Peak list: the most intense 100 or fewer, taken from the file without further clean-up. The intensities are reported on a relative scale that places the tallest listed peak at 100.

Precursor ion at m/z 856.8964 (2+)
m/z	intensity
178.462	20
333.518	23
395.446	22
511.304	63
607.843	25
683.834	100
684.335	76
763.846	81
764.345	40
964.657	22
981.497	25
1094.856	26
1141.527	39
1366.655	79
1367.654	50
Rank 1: SVC[Carbamidomethyl]PQC[Carbamidomethyl]QEVNPPAAR
Confidence in the match: fairly confident
Modified residues: carbamidomethylation on C3 and carbamidomethylation on C6
Elemental formula: C69H113N23O24S2
Calculated monoisotopic mass: 1711.7770 Da
Bonds covered: 5 of 14
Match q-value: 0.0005
Protein: Glycogen accumulation regulator GarA (garA, A0A0D8FXM3)
Protein positions: 2-16
Taxon: Ferrimicrobium acidiphilum
Observed mass: 1711.778 Da
Residues the ladder does not order: S1-V2, P4-Q5, Q7-N10, P11-R15
Ion assignments: 511.304 y5, 981.497 y9, 1141.527 y10, 1366.655 y12, 683.834 y12²⁺, 763.846 y13²⁺, 684.335 y12²⁺+i, 764.345 y13²⁺+i, 1367.654 y12+i

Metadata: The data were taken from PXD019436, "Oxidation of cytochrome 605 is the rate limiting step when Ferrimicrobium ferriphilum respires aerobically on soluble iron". The sample was prepared from Ferrimicrobium acidiphilum DSM 19497. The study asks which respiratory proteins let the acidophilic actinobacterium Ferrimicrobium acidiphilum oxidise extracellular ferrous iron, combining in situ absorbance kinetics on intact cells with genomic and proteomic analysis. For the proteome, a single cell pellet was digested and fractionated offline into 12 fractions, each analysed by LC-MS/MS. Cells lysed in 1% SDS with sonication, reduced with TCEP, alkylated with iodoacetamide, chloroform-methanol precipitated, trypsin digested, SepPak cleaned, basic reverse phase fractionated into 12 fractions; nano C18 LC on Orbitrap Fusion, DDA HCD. Sample details: strain: DSM 19497; material: cells. Proteolytic enzyme: trypsin. Spectra were acquired by HCD fragmentation; the instrument was Orbitrap Fusion.